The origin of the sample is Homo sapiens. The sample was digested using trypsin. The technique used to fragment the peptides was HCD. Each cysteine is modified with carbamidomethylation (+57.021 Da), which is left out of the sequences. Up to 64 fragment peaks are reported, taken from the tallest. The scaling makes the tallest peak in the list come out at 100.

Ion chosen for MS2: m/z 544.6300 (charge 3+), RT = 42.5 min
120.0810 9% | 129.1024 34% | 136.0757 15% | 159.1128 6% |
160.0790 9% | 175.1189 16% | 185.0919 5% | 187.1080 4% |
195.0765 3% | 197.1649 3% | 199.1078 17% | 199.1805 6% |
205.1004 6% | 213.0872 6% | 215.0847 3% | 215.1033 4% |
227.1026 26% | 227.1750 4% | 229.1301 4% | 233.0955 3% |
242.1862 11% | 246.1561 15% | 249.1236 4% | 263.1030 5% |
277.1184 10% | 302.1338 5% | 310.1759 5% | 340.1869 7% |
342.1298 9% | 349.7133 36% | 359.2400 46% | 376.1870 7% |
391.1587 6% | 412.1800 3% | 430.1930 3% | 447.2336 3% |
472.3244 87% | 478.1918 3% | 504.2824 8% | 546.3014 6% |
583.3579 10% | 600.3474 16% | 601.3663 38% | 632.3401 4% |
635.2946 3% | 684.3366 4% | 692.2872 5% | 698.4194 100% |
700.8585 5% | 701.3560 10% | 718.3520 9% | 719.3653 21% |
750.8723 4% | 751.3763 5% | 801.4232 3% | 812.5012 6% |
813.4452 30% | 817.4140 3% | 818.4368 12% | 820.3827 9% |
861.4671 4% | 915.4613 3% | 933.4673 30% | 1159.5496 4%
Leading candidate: IKFDQSVDPEIIAR picked at isotope +1 (0.90)
Calculated mass: 1629.8726 Da; Intensity explained: 76%; Taxon: Homo sapiens; Observed mass: 1630.868 Da (M+1 peak)
Explained peaks:
* 175.12 = y1
* 246.16 = y2
* 359.24 = y3
* 472.32 = y4
* 601.37 = y5
* 698.42 = y6
* 349.71 = y6++
* 813.45 = y7
* 242.19 = b2
* 504.28 = b4
* 632.34 = b5
* 719.37 = b6
* 818.44 = b7
* 933.47 = b8
* 229.13 = y2-NH3
* 583.36 = y5-H2O
* 701.36 = b6-H2O
* 915.46 = b8-H2O
* 159.11 = internal-SV-CO
* 185.09 = internal-DP-CO
* 187.11 = internal-SV
* 199.11 = internal-PE-CO
* 199.18 = internal-II-CO
* 213.09 = internal-DP
* 215.10 = internal-VD
* 227.10 = internal-PE
* 227.18 = internal-II
* 263.10 = internal-FD
* 302.13 = internal-SVD
* 340.19 = internal-PEI
* 342.13 = internal-DPE
* 391.16 = internal-FDQ
* 430.19 = internal-DQSV
* 478.19 = internal-FDQS
* 120.08 = imm(F)